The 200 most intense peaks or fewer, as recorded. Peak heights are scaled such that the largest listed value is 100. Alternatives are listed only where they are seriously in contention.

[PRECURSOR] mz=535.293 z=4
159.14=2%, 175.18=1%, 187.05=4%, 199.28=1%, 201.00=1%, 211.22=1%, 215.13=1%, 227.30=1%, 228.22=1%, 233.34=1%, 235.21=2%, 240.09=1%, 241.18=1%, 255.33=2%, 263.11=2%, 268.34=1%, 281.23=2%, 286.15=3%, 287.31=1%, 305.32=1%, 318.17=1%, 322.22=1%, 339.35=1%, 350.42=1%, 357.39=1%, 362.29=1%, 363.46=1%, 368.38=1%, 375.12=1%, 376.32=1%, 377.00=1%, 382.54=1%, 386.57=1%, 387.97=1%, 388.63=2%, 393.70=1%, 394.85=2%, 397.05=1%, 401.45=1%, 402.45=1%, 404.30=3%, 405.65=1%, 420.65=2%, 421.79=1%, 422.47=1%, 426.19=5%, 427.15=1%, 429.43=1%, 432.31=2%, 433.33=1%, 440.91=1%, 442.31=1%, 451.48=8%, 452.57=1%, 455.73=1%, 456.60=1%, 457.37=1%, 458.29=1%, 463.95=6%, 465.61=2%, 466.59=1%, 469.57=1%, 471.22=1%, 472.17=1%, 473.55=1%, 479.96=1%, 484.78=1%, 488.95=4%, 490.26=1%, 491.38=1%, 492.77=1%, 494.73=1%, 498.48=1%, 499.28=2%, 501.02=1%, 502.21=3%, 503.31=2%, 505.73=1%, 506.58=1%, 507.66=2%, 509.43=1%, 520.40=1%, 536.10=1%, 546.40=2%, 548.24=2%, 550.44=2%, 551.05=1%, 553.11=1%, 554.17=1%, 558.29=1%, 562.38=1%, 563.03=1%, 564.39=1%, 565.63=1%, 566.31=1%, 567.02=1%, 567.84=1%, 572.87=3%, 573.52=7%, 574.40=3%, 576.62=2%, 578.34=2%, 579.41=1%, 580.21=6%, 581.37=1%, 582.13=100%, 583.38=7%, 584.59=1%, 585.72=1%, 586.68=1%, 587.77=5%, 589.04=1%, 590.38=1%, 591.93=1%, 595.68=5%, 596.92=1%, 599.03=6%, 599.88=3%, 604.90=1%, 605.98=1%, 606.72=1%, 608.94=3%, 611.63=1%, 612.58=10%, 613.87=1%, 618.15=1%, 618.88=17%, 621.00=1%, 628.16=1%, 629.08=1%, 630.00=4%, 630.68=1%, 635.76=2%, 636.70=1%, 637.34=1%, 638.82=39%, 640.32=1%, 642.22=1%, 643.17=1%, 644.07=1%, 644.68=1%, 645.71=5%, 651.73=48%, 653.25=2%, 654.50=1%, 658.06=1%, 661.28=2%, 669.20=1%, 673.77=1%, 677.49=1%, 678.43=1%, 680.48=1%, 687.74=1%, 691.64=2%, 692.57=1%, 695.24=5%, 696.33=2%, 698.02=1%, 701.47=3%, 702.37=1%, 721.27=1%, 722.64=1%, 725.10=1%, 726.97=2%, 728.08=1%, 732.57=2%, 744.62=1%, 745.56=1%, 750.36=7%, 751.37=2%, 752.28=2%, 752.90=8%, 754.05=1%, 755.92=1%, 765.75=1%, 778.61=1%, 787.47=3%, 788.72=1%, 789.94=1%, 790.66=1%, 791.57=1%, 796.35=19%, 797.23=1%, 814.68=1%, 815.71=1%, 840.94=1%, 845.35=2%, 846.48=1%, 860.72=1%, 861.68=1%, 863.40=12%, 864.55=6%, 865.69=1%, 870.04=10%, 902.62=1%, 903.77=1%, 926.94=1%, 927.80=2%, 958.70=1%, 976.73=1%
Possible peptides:
#1 DAVDFSDLINFLNAKLSKK [99%]
Theoretical neutral mass: 2137.1419 Da
Bond coverage: 8 of 18
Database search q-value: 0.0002
Taxon: Schizosaccharomyces pombe
Matched peaks:
a2	159.14
b2	187.05
b3	286.15
y8²⁺	451.48
b9²⁺	488.95
y10²⁺	582.13
y16-H2O³⁺	612.58
y11²⁺	638.82
y17³⁺	651.73
y12²⁺	695.24
b7	750.36
b7 M+1	751.37
y13²⁺	752.90
y14²⁺	796.35
b8	863.40
b8 M+1	864.55

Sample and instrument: Sample origin: Schizosaccharomyces pombe OY26. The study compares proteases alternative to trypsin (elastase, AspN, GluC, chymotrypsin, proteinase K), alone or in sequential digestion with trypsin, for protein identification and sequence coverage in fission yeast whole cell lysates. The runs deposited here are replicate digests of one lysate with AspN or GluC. Experimental condition: strain: oy26; material: whole cell lysate; extract: in-gel digest with AspN. Enzymatic digestion was performed using Asp-N. Acquisition details: instrument LTQ Orbitrap Elite, fragmentation CID. Expect fragment mass errors of up to 0.5 m/z.